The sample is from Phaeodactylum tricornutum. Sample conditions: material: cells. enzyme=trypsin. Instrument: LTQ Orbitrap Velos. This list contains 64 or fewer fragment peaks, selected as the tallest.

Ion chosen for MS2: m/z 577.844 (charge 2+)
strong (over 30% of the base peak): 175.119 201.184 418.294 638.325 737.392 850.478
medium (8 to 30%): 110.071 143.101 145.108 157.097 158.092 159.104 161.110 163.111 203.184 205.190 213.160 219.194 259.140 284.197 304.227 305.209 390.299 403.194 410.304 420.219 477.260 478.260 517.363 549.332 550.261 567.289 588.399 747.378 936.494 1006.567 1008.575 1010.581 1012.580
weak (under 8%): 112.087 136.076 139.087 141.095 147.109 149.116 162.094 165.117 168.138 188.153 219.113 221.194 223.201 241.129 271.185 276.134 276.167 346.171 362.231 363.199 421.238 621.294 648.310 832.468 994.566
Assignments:
175.119 y1
276.167 y2
363.199 y3
420.219 y4
567.289 y5
638.325 y6
737.392 y7
418.294 b1
517.363 b2
588.399 b3
158.092 y1-NH3
259.140 y2-NH3
346.171 y3-NH3
403.194 y4-NH3
550.261 y5-NH3
621.294 y6-NH3
390.299 a1
276.134 AFG internal
112.087 imm. R-NH3
Shortlist:
1. [+304.2054]-LVAFGSTR - almost certain, 99%
Chemical formula: C45[13C]7H87N14[15N]O14 | Calculated mass: 1153.6762 Da | Bonds covered: 7 of 7 | Precursor neutral mass: 1153.673 Da | Order not fixed by the main ion series: none